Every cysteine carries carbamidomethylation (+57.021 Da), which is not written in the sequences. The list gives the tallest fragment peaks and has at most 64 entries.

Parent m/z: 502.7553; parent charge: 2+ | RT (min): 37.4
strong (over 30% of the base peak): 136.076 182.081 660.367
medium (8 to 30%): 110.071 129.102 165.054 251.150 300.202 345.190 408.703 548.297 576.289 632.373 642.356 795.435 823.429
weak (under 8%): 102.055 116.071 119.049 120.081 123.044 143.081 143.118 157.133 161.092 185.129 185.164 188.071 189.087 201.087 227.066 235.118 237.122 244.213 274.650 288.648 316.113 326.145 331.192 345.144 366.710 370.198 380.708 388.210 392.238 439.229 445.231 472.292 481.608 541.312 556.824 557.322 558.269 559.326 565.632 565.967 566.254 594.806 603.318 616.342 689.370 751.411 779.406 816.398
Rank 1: RTITSTYY
Confidence in the match: 0.98
Alternatives: nothing close
Modifications: none | Molecular formula: C45H69N11O15 | Calculated monoisotopic mass: 1003.4975 Da | Precursor mass error: -1.4 ppm | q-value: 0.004 | Source protein: Ras-related protein Rab-35 (RAB35, Q15286) | Species: Homo sapiens | Precursor neutral mass: 1003.496 Da
Interpreted peaks: 182.081 y1 | 345.144 y2 | 472.292 b4 | 660.367 b6 | 823.429 b7 | 541.312 b5-H2O | 642.356 b6-H2O | 632.373 a6 | 795.435 a7 | 136.076 immonium Y

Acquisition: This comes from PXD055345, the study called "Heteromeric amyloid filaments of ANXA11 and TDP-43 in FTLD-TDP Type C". The sample was sourced from Homo sapiens. Sample details: material: prefrontal cortex, sarkosyl-insoluble filament extract; clinical group: FTLD-TDP type C; extract: sarkosyl-insoluble, chymotrypsin digest; fraction: 3. Enzyme: chymotrypsin. MS2 spectra: HCD, acquired on Q Exactive Plus.